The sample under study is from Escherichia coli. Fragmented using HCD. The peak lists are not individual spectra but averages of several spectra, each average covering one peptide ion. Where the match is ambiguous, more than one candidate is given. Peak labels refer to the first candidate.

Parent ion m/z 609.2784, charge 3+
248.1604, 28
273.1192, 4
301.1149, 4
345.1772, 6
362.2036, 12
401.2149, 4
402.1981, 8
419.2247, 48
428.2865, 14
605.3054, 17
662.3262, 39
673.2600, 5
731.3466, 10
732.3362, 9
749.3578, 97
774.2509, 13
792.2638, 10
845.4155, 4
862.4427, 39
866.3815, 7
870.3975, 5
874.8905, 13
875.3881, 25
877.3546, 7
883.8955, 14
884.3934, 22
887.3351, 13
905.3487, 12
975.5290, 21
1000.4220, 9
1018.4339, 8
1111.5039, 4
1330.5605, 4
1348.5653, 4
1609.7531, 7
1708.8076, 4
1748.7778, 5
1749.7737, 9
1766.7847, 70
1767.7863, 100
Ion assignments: 248.1604 = y2 +TK; 362.2036 = y3 +N; 419.2247 = y4 +G; 605.3054 = y5 +W; 662.3262 = y6 +G; 749.3578 = y7 +S; 862.4427 = y8 +I; 975.5290 = y9 +L; 345.1772 = y3-NH3; 401.2149 = y4-H2O; 402.1981 = y4-NH3; 731.3466 = y7-H2O; 732.3362 = y7-NH3; 845.4155 = y8-NH3; 673.2600 = b8-H2O; 273.1192 = internal GNT
Best candidate: SCAAAGTEC(cam)LISGWGNTK (90%)
PTMs: carbamidomethylation on C9
Intensity explained: 48%
Backbone bonds with an ion: 8 of 17
Order taken from the database: S1-C9, T17-K18